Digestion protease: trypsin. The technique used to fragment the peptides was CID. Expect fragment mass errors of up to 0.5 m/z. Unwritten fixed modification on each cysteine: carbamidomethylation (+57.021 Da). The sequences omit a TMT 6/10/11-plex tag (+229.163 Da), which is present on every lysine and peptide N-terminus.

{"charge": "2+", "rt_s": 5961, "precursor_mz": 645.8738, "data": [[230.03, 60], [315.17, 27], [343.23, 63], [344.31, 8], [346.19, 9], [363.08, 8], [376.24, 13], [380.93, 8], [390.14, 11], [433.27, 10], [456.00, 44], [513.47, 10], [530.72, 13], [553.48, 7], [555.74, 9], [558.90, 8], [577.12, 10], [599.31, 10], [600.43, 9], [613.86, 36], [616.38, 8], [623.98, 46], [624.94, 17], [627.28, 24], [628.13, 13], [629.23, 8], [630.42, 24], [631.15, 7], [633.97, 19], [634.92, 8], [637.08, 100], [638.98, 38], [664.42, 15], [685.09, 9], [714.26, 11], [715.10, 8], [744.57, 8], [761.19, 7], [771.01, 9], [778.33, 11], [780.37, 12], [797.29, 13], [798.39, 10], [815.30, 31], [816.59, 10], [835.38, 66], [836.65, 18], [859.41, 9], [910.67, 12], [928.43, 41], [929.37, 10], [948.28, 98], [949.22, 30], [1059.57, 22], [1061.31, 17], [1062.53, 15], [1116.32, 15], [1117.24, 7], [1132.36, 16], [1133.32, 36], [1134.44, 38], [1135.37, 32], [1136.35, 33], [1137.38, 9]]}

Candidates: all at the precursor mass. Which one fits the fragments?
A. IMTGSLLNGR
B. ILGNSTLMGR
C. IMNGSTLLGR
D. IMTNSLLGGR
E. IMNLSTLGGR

B, i.e. ILGNSTLMGR. Per candidate, the matched b and y ions number 5 for A, 16 for B, 5 for C, 4 for D and 4 for E.

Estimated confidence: 99%
Annotation: parent-H2O^2 = 637.08; y9 = 948.28; y8 = 835.38; b1 = 343.23; b2 = 456.00; b7 = 928.43; b6 = 815.30; y9 iso1 = 949.22; a1 = 315.17; b4 = 627.28; b8 = 1059.57; y6 = 664.42; b9 = 1116.32; b6-H2O = 797.29; b4 iso1 = 628.13; y7 = 778.33; b5 = 714.26; a4 = 599.31; b3 = 513.47; b7 iso1 = 929.37; y5 = 577.12; y3 = 363.08; b9 iso1 = 1117.24; y7-NH3 = 761.19